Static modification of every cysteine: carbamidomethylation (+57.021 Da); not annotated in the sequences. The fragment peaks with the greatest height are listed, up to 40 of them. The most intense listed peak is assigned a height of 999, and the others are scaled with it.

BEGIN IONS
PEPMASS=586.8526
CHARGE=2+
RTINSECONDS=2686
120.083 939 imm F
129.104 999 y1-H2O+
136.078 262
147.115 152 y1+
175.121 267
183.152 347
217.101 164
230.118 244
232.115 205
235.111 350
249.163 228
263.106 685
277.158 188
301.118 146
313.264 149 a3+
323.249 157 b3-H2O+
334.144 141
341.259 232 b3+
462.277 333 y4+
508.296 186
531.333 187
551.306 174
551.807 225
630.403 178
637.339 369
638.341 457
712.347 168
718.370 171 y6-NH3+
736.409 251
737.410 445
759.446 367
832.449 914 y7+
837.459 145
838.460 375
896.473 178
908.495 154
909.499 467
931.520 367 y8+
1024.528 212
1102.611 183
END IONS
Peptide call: KIVPLCPFAK
Confidence: 0.90
PTMs: only the fixed ones; Error: +10.1 ppm; Share of listed intensity explained: 36%; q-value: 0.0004; Measured neutral mass: 1171.691 Da
Probably co-isolated: FDATVEVAYR, charge 2, m/z 585.80; its peaks: y1+ 175.12, b2+ 263.11, b3+ 334.14, y4+ 508.30, y5+ 637.34, y6+ 736.41, y7+ 837.46, y8+ 908.50

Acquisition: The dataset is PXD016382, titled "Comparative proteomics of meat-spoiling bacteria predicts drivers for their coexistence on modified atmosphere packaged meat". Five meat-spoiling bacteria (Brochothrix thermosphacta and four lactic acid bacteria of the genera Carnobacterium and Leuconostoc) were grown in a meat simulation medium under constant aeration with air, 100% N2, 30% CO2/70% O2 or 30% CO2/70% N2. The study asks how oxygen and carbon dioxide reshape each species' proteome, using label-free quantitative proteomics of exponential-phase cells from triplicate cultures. Recorded for this sample: material: bacterial cells; medium: meat simulation medium; time: exponential growth phase. Proteolysis was carried out with trypsin. The peptide ions were fragmented by HCD; the mass spectrometer was Q Exactive HF-X.